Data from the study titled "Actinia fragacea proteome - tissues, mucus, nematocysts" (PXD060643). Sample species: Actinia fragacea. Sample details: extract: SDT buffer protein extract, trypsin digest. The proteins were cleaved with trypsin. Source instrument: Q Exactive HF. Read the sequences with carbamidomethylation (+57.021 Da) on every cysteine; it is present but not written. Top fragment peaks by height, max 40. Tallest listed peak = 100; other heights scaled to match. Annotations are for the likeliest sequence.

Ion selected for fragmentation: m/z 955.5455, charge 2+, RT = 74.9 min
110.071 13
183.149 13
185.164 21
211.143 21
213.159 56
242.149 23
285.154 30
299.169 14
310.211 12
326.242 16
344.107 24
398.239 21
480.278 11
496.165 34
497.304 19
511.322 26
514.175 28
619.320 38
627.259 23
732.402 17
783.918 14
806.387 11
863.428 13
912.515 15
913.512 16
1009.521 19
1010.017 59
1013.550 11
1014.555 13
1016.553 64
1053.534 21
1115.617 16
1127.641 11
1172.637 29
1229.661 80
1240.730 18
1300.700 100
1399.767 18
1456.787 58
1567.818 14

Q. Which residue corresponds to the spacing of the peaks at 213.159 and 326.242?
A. The peaks are 113.083 apart, matching leucine or isoleucine (L/I) with residue mass 113.084.

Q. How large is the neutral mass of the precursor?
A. A neutral mass of 1909.076 Da follows from (m/z − 1.00728) × 2.

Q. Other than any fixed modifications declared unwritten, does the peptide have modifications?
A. No reportable modification.

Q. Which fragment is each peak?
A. 185.164 a2, 213.159 b2, 242.149 int IQ, 285.154 int QGV, 299.169 int IQG, 326.242 b3, 398.239 int IQGV, 511.322 b5, 619.320 y5, 732.402 y6, 1016.553 y9, 1115.617 y10, 1172.637 y11, 1229.661 y12, 1300.700 y13, 1399.767 y14, 1456.787 y15, 1567.818 y16-NH3

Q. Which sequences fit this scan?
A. VLIQGVAGGVGNLLCQLAK
Confidence: secure, 99%

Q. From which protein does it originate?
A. Uncharacterized protein LOC116307088 (LOC116307088, A0A6P8J0U0, Actinia tenebrosa), residues 174 to 192.

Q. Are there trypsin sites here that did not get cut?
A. Count: 0.

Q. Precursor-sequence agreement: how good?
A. Against the calculated m/z of 955.5482, the error is -2.9 ppm.